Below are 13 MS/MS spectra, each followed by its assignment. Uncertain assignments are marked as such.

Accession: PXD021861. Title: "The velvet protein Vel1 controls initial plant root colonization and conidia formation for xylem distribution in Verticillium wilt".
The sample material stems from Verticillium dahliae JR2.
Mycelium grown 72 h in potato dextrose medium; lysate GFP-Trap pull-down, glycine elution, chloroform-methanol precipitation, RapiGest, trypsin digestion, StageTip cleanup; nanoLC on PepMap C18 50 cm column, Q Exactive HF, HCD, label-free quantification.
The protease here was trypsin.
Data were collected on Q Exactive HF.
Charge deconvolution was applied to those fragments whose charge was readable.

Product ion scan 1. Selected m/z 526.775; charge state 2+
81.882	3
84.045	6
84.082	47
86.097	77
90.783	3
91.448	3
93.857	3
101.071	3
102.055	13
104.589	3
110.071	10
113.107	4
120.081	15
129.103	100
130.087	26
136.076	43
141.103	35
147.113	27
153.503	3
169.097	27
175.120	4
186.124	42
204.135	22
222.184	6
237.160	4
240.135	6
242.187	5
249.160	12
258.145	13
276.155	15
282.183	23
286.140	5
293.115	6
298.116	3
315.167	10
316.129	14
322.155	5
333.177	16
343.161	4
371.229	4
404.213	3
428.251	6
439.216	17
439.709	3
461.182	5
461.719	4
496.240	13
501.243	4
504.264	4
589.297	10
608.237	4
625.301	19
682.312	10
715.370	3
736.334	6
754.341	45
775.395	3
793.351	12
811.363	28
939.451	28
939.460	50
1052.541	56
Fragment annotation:
147.11  y1
276.16  y2
439.22  y3
625.30  y4
754.34  y5
939.46  y6
428.25  b3
129.10  y1-H2O
130.09  y1-NH3
258.15  y2-H2O
736.33  y5-H2O
461.72  y6-NH3(2+)
282.18  b2-NH3
1052.54  prec
501.24  int. K(cam)EW
608.24  int. EWYE
84.05  imm(E-H2O)
84.08  imm(K-NH3)
86.10  imm(L/I)
102.06  imm(E)
136.08  imm(Y)
Candidate: IK(cam)EWYEK [45%] / IKE(cam)WYEK [15%] / IKEWYE(cam)K [10%] / (cam)-IKEWYEK [5%]
Positional isomers that this scan does not fully resolve.
Observed mass: 1051.535 Da

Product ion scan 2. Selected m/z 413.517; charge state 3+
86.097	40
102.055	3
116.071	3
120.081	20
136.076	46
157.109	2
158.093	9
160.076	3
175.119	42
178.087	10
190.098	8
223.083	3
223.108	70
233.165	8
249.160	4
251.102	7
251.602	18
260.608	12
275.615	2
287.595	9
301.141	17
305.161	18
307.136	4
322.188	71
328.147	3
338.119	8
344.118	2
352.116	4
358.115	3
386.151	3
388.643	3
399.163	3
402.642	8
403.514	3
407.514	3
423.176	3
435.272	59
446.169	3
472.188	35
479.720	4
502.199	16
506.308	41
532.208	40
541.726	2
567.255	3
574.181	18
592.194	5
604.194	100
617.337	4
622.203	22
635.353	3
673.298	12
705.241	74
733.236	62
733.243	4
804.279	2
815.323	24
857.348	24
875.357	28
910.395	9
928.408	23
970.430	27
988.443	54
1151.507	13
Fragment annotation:
175.12  y1
322.19  y2
435.27  y3
506.31  y4
635.35  y5
875.36  y7
988.44  y8
1151.51  y9
251.10  b2
604.19  b5
733.24  b6
804.28  b7
157.11  y1-H2O
158.09  y1-NH3
305.16  y2-NH3
617.34  y5-H2O
386.15  y6-NH3(2+)
857.35  y7-H2O
970.43  y8-H2O
567.26  y9-H2O(2+)
223.11  a2
705.24  a6
407.51  prec-H2O(3+)
86.10  imm(L/I)
102.06  imm(E)
120.08  imm(F)
136.08  imm(Y)
Candidate: SYISDEALFR and a calcium ion in place of two protons (+37.947 Da), position not fixed by the fragments [90%]
Observed mass: 1237.529 Da

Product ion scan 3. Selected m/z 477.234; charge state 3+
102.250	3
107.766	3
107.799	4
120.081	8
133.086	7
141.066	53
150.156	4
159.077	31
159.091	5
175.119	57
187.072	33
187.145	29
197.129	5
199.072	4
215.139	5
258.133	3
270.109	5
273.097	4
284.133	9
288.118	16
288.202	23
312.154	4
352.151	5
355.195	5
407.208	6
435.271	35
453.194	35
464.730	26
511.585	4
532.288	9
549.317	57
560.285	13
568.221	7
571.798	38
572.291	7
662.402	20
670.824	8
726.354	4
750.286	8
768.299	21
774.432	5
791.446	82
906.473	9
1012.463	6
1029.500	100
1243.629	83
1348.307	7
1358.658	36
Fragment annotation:
175.12  y1
288.20  y2
435.27  y3
549.32  y4
662.40  y5
791.45  y6
464.73  y7(2+)
1029.50  y8
571.80  y9(2+)
1243.63  y10
1358.66  y11
187.07  b2
288.12  b3
768.30  b7
532.29  y4-NH3
1012.46  y8-NH3
670.82  y11-H2O(2+)
270.11  b3-H2O
750.29  b7-H2O
159.08  a2
187.15  int. TL-CO
197.13  int. TL-H2O
215.14  int. TL
352.15  int. LTD(na)
453.19  int. TLTD(na)
120.08  imm(F)
Candidate: ADTLTDEINFLR with a sodium ion in place of a proton (+21.982 Da); the site is not settled [90%]
Observed mass: 1428.680 Da

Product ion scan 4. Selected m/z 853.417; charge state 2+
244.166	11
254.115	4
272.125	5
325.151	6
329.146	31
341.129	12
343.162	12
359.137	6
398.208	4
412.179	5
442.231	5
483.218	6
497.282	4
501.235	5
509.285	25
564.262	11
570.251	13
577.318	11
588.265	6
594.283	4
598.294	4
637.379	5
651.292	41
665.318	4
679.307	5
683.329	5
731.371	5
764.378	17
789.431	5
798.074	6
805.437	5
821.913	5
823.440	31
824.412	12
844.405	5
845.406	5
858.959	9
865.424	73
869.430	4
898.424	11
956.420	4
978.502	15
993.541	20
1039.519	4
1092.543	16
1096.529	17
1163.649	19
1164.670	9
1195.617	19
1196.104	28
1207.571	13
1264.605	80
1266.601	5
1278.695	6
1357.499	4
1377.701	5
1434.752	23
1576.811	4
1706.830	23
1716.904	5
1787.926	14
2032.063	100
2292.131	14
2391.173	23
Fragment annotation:
564.26  y6
651.29  y7
764.38  y8
865.42  y9
978.50  y10
1092.54  y11
1207.57  y12
1264.61  y13
1377.70  y14
329.15  b3
442.23  b4
844.41  prec-H2O(2+)
343.16  int. N(deam)NL
Candidate: VN(deam)NLGDNITISSSADGK [65%] / VNN(deam)LGDNITISSSADGK [35%]
Positional isomers that this scan does not fully resolve.
Observed mass: 1704.819 Da

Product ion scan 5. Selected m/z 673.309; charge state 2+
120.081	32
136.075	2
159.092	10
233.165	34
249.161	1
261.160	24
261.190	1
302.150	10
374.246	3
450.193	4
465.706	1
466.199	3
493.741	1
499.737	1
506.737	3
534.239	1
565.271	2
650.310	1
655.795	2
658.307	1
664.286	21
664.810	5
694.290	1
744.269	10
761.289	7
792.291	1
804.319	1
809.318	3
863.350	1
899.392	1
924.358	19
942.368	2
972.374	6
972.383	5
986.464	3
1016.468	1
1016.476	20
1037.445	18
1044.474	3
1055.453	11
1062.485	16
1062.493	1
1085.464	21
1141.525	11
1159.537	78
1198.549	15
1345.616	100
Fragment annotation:
302.15  y2
809.32  y7
972.37  y8
1085.46  y9
1198.55  y10
261.16  b2
374.25  b3
1044.47  b9
1141.53  b10
233.17  a2
1016.48  a9
1345.62  prec
120.08  imm(F)
136.08  imm(Y)
159.09  imm(W)
Candidate: FLLYDGSPLPW, carrying a calcium ion in place of two protons (+37.947 Da) at an undetermined site [90%]
Observed mass: 1344.603 Da

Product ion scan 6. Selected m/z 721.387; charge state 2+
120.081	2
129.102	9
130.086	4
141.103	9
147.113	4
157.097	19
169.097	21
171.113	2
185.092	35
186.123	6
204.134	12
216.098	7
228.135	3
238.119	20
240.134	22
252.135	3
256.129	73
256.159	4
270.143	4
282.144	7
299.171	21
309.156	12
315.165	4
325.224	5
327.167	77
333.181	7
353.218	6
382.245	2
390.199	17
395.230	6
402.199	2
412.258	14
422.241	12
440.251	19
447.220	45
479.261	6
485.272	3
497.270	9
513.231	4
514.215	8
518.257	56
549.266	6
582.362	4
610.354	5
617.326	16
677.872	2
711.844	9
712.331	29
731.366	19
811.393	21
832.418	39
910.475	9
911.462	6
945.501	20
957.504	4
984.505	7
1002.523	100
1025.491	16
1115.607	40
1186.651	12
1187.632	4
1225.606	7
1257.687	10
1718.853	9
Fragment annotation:
147.11  y1
333.18  y2
390.20  y3
447.22  y4
518.26  y5
617.33  y6
731.37  y7
832.42  y8
945.50  y9
1002.52  y10
1115.61  y11
1186.65  y12
1257.69  y13
677.87  y14(2+)
185.09  b2
256.13  b3
327.17  b4
440.25  b5
497.27  b6
610.35  b7
129.10  y1-H2O
130.09  y1-NH3
315.17  y2-H2O
984.51  y10-H2O
238.12  b3-H2O
309.16  b4-H2O
422.24  b5-H2O
479.26  b6-H2O
157.10  a2
228.14  a3
299.17  a4
412.26  a5
582.36  a7
141.10  int. PA-CO
169.10  int. PA
171.11  int. LG
216.10  int. TN
240.13  int. PAA
353.22  int. PAAL
Candidate: SPAALGLTNVAGGE(cam)K [75%]
Observed mass: 1440.759 Da

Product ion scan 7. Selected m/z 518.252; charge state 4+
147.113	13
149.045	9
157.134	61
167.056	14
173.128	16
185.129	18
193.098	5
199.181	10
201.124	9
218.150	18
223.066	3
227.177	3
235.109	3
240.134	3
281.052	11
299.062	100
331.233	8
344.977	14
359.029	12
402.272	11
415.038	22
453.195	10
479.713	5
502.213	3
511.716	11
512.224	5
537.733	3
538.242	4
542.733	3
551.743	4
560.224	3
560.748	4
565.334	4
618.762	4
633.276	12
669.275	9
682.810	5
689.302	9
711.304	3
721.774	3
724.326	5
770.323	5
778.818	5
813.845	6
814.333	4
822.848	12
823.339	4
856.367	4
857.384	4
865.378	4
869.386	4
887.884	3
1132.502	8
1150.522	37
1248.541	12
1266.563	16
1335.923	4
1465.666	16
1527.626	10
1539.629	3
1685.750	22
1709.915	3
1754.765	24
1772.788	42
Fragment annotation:
147.11  y1
218.15  y2
331.23  y3
402.27  y4
565.33  y5
633.28  y11(2+)
682.81  y12(2+)
1465.67  y13
1685.75  y15
1772.79  y16
185.13  b2
201.12  y2-NH3
724.33  y13-H2O(2+)
1754.77  y16-H2O
157.13  a2
Candidate: ALLSGYTVDGSFQQYAIAK + a calcium ion in place of two protons (+37.947 Da) (site open) [90%]
Observed mass: 2068.979 Da

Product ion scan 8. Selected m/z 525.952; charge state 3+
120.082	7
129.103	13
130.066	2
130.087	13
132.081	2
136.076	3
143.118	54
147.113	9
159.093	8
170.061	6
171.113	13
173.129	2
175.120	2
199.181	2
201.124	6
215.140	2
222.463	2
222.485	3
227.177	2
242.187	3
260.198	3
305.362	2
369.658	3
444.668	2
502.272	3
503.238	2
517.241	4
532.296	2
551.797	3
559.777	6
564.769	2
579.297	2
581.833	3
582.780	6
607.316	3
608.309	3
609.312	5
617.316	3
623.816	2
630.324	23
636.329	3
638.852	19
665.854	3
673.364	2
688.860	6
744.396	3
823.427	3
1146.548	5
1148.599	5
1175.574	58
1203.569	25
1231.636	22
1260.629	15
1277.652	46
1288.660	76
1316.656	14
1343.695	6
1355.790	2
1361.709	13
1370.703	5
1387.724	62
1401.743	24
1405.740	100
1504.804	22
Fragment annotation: none
Candidate: no confident match
Observed mass: 1574.834 Da

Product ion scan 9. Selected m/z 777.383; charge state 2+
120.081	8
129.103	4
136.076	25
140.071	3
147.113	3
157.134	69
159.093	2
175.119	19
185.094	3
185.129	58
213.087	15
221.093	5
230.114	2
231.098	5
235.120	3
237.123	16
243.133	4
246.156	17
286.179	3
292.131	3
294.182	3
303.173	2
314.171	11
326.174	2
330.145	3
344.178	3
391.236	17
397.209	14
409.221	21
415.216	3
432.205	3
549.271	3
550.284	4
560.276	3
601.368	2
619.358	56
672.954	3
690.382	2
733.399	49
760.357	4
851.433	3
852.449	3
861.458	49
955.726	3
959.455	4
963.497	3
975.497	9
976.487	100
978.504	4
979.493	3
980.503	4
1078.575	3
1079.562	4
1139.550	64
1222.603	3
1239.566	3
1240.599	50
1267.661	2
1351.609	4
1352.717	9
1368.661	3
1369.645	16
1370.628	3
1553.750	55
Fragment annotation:
175.12  y1
246.16  y2
409.22  y3
619.36  y5
733.40  y6
861.46  y7
976.49  y8
1139.55  y9
1240.60  y10
1369.65  y11
185.13  b2
314.17  b3
415.22  b4
959.46  y8-NH3
397.21  b4-H2O
560.28  b5-H2O
157.13  a2
286.18  a3
213.09  int. ET-H2O
231.10  int. ET
243.13  int. LE
136.08  imm(Y)
Candidate: ALETYN(deam)QNPLYAR [99%]
Theoretical neutral mass: 1552.7522 Da | Intensity explained: 74% | Observed mass: 1552.751 Da

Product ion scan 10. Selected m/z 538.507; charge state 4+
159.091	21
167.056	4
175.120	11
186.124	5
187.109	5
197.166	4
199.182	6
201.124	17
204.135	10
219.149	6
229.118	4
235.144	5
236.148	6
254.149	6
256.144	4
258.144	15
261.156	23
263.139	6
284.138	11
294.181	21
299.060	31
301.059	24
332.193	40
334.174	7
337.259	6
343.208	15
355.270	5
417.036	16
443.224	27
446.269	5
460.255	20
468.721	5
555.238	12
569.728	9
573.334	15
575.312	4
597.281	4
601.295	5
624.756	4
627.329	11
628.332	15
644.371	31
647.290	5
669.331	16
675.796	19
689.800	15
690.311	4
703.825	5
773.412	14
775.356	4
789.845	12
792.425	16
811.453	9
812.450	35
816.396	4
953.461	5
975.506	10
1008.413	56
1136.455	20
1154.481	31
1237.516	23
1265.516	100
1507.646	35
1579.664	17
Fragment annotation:
204.14  y2
261.16  y3
332.19  y4
460.26  y5
573.33  y6
644.37  y7
773.41  y8
775.36  y15(2+)
1008.41  b10
1265.52  b12
1507.65  b14
186.12  y2-H2O
187.11  y2-NH3
443.22  y5-NH3
689.80  y13-NH3(2+)
254.15  b3-H2O
1237.52  a12
201.12  int. SL
Candidate: ASLVAC(cam)PGVDEQLEALQAGGK, carrying a calcium ion in place of two protons (+37.947 Da) at an undetermined site [90%]
Observed mass: 2149.999 Da

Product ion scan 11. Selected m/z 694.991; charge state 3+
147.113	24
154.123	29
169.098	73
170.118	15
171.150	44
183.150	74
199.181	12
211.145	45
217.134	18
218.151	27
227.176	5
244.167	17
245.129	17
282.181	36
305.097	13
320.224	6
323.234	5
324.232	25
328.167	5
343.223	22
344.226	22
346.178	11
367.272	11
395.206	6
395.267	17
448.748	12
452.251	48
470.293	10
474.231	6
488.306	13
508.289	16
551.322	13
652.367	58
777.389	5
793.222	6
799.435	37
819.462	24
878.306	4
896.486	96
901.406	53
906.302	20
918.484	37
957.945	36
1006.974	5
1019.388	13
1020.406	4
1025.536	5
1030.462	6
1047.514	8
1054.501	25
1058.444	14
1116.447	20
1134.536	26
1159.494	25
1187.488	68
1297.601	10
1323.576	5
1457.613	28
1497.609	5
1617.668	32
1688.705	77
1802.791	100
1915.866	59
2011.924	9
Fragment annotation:
147.11  y1
218.15  y2
452.25  y4
551.32  y5
652.37  y6
799.44  y7
896.49  y8
448.75  y8(2+)
1047.51  y9
1134.54  y10
1297.60  y11
1617.67  y13
1688.71  y14
901.41  y15(2+)
957.95  y16(2+)
2011.92  y17
169.10  b2
282.18  b3
395.27  b4
1187.49  b10
367.27  a4
1159.49  a10
183.15  int. PI-CO
199.18  int. IL-CO
211.15  int. PI
217.13  int. PF-CO
227.18  int. IL
245.13  int. PF
328.17  int. PFT-H2O
346.18  int. PFT
Candidate: APILAC(cam)C(cam)YSEPFTVFSAK with a sodium ion in place of a proton (+21.982 Da) (unlocalised) [90%]
Observed mass: 2081.951 Da

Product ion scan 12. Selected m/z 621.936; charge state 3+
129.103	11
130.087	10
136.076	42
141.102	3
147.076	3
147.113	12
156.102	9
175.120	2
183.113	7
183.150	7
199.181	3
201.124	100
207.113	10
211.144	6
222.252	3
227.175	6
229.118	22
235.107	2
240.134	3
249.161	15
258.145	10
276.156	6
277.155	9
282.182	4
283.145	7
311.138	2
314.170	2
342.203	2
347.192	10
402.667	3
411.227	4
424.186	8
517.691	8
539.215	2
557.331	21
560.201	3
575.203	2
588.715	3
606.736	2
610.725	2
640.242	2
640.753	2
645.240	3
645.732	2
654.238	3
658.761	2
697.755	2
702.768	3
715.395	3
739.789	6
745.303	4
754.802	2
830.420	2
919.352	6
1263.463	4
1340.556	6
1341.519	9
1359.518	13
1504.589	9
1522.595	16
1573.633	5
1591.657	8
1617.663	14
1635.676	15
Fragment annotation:
147.11  y1
276.16  y2
347.19  y3
557.33  y5
715.40  y7
830.42  y8
606.74  y11(2+)
1359.52  y12
1522.60  y13
1635.68  y14
229.12  b2
342.20  b3
919.35  b7
129.10  y1-H2O
130.09  y1-NH3
258.15  y2-H2O
1341.52  y12-H2O
1504.59  y13-H2O
1617.66  y14-H2O
201.12  a2
183.15  int. PL-CO
199.18  int. IL-CO
211.14  int. PL
227.18  int. IL
249.16  int. LY-CO
277.16  int. LY
282.18  int. PLA
283.15  int. YF-CO
311.14  int. YF
314.17  int. LAE
136.08  imm(Y)
Candidate: DILYFNDDDGTPLAEK with a calcium ion in place of two protons (+37.947 Da); the site is not settled [90%]
Observed mass: 1862.786 Da

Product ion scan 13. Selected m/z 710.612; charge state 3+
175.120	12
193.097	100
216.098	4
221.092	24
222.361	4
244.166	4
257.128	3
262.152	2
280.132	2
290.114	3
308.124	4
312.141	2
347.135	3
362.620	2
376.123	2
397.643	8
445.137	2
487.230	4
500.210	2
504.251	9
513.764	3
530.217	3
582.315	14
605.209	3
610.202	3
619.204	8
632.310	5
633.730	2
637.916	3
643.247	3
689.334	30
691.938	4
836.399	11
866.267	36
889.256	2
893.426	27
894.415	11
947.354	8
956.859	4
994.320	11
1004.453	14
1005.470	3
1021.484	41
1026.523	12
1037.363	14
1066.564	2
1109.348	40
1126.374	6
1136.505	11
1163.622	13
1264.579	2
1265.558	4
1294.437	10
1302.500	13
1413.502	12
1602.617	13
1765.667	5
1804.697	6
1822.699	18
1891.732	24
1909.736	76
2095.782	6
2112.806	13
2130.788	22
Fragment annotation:
175.12  y1
262.15  y2
504.25  y4
632.31  y5
689.33  y6
836.40  y7
893.43  y8
1021.48  y9
1136.51  y10
1264.58  y11
1602.62  y14
1765.67  y15
1822.70  y16
1909.74  y17
221.09  b2
308.12  b3
866.27  b8
994.32  b9
1109.35  b10
1294.44  b12
487.23  y4-NH3
1004.45  y9-NH3
1804.70  y16-H2O
1891.73  y17-H2O
290.11  b3-H2O
347.14  b4-H2O
193.10  a2
280.13  a3
216.10  int. QS
Candidate: GYSGYGQDQDQGFGQNQSR plus a calcium ion in place of two protons (+37.947 Da), site not determined [90%]
Observed mass: 2128.814 Da